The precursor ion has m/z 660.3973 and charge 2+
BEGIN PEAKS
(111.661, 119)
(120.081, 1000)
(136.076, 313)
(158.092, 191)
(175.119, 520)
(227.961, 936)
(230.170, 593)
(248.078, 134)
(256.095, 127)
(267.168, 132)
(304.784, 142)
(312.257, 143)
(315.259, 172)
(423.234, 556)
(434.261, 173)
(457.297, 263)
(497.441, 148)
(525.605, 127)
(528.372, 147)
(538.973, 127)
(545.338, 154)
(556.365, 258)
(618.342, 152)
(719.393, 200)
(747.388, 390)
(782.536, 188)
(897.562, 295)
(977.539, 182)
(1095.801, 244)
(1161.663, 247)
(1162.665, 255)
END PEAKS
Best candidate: [TMT6plex]-LNVLLDFTR
Chance of being right: 0.99
Molecular formula: C58[13C]4H103N14[15N]O16
Precursor error: -0.9 ppm
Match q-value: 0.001
Species: Drosophila melanogaster
Matched peaks:
imm(F) 120.081
y1-NH3 158.092
y1 175.119
tag ion 230.170
a1 315.259
y3 423.234
b2 457.297
a3 528.372
b3 556.365
b5 782.536
b6 897.562
y8 977.539

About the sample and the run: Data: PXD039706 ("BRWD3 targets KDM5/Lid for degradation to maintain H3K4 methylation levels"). The analysed material came from Drosophila melanogaster. Sample details: material: embryos; time: 18-24 h after egg laying; extract: anti-HA immunoprecipitation; mixed conditions: BRWD3-HA IP and Oregon-R control IP, 3 replicates each. The peptides result from digestion with trypsin. Precursors were fragmented using HCD; instrument: Orbitrap Fusion.